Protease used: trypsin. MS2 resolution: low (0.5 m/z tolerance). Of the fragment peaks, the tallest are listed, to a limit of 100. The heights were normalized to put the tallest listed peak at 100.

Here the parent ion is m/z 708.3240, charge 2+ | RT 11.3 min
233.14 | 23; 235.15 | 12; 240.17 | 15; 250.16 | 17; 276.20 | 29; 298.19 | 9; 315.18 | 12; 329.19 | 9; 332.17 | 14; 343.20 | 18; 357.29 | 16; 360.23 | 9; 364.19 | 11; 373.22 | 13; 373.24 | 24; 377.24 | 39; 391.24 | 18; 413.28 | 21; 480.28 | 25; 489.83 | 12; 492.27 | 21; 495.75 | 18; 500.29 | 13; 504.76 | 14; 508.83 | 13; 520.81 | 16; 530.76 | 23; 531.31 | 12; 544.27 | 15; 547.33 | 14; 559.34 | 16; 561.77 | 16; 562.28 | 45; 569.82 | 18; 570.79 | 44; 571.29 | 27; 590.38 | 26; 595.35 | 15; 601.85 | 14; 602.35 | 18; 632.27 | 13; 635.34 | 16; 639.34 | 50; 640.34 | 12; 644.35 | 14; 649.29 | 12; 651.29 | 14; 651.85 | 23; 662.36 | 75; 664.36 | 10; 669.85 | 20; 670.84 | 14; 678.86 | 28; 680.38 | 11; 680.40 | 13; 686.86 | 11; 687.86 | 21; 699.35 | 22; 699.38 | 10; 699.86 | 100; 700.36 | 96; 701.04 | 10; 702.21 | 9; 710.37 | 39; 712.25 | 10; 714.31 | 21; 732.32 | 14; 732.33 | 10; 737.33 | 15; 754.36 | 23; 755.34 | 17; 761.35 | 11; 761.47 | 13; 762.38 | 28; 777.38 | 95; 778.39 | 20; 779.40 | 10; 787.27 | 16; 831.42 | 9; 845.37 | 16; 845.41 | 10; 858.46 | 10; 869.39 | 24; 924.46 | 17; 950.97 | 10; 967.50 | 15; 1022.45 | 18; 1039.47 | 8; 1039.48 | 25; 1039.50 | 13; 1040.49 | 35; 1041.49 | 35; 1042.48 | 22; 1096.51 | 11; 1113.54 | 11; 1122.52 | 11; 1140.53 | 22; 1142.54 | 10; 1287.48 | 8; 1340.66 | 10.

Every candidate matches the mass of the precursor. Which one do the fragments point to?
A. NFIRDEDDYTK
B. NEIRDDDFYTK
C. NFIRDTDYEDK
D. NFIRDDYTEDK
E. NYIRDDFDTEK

E
Matched b and y ions by option: 5 for A, 4 for B, 6 for C, 9 for D and 17 for E.

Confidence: very strong, 99%
Interpreted peaks: [(250.16, "a2"), (276.20, "y2"), (360.23, "y3-NH3"), (373.24, "b3-H2O"), (377.24, "y3"), (391.24, "b3"), (492.27, "y4"), (547.33, "b4"), (569.82, "y9++"), (570.79, "b9++"), (639.34, "y5"), (640.34, "y5 isotope"), (644.35, "b5-H2O"), (651.29, "y10++"), (662.36, "b5"), (699.35, "prec-H2O++"), (737.33, "y6-NH3"), (754.36, "y6"), (777.38, "b6"), (778.39, "b6 isotope"), (869.39, "y7"), (924.46, "b7"), (1022.45, "b8-NH3"), (1039.48, "b8"), (1122.52, "b9-H2O"), (1140.53, "b9")]